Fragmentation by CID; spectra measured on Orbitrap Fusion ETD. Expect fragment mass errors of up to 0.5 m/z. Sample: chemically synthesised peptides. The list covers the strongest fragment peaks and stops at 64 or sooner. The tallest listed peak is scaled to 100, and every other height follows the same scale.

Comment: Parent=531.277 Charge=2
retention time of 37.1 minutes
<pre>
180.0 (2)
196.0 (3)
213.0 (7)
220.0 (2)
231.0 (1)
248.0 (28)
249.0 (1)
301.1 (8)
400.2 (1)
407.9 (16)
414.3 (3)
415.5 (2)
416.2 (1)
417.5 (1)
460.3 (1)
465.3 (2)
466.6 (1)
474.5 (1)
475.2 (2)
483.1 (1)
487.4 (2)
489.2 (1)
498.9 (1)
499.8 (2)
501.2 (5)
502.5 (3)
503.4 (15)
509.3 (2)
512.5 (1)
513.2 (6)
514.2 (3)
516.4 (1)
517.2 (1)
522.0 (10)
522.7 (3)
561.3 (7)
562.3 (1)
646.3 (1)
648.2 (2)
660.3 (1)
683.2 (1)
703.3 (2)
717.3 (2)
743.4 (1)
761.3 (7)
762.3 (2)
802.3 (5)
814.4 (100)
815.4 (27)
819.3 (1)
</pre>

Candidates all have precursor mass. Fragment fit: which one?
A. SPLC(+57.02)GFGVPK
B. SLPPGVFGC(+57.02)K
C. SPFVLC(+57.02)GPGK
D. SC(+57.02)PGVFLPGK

The peptide is SC(+57.02)PGVFLPGK (D).

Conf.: 99%
Peak assignments:
301.1  y3+ +PGK
414.3  y4+ +L
561.3  y5+ +F
814.4  y8+ +PGV
407.9  y8++
248.0  b2+ +SC(+57.02)
501.2  b5+ +PGV
648.2  b6+ +F
761.3  b7+ +L
522.0  precursor-H2O++
562.3  y5+ isotope
762.3  b7+ isotope
815.4  y8+ isotope